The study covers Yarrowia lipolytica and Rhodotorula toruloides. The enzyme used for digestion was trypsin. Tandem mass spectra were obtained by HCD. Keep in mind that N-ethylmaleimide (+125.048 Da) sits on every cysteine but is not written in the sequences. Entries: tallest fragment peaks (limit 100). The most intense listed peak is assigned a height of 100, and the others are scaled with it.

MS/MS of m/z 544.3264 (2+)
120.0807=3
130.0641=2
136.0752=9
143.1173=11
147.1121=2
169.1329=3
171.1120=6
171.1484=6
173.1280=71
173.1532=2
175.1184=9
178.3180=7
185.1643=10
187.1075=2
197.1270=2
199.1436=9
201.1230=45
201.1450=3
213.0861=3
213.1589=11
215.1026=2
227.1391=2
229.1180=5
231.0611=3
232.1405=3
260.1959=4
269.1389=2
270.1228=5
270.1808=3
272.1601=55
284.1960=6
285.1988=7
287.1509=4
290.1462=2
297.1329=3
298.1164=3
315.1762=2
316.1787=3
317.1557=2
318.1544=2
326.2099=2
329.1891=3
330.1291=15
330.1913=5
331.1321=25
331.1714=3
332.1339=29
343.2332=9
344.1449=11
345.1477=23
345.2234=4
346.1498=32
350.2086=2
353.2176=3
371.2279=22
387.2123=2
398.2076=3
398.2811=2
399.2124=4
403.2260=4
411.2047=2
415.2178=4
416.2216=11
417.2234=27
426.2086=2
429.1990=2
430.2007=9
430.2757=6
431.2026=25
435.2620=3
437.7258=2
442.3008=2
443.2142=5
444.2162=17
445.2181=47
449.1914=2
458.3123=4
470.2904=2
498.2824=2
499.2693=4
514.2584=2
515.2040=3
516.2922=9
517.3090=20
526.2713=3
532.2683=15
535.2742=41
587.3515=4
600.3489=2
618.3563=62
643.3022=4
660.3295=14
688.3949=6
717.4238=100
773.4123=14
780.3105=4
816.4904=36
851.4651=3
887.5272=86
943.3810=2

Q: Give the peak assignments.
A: y7 (717.4238); y9 (887.5272); a2 (173.1280); y6 (618.3563); b3 (272.1601); b2 (201.1230); y8 (816.4904); b4 (371.2279); y5 (517.3090); internal AV-CO (143.1173); y1 (175.1184); internal VV (199.1436); a4 (343.2332); y4 (430.2757); internal AV (171.1120); internal IAV (284.1960); internal VV-CO (171.1484); internal AVV (270.1808); b4-H2O (353.2176); y9-H2O^2 (435.2620); y6-H2O (600.3489); y7-H2O^2 (350.2086)

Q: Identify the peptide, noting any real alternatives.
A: {"SIAVVTSAIAR": "99%"}
Likely interfering peptide: QWLQEIDR (2+, m/z 544.28): y2 (290.1462); y3 (403.2260); y4 (532.2683); y5 (660.3295); y6 (773.4123)